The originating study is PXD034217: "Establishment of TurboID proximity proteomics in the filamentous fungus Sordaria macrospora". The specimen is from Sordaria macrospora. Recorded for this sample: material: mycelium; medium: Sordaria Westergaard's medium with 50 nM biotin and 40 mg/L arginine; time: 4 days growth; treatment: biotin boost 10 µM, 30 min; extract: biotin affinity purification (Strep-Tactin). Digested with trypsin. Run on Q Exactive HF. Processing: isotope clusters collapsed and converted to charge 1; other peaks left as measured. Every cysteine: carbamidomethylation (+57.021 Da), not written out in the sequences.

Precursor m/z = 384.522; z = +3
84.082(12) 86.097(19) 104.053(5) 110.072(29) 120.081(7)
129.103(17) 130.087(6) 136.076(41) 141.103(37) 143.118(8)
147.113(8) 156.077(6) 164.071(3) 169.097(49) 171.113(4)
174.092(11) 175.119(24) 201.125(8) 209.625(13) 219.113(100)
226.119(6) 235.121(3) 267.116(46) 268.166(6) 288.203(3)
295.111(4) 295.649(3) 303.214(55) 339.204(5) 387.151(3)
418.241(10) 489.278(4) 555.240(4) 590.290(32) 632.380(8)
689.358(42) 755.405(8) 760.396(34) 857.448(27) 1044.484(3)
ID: YMPAVGDDKR - very high, 99%
Modified residues: none; Chemical formula: C49H78N14O16S; Cleavages seen: 7 of 9; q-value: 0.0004; Order taken from the database: Y1-M2, G6-D7
Labelled peaks:
303.214  y2
169.097  int. PA
267.116  a2
689.358  y6
136.076  imm Y
141.103  int. PA-CO
760.396  y7
590.290  y5
857.448  y8
175.119  y1
209.625  y3^2+
84.082  imm K-NH3
418.241  y3
143.118  int. AV-CO
268.166  int. PAV
104.053  imm M
171.113  int. AV
555.240  int. PAVGDD
295.111  b2
295.649  y5^2+
387.151  int. VGDD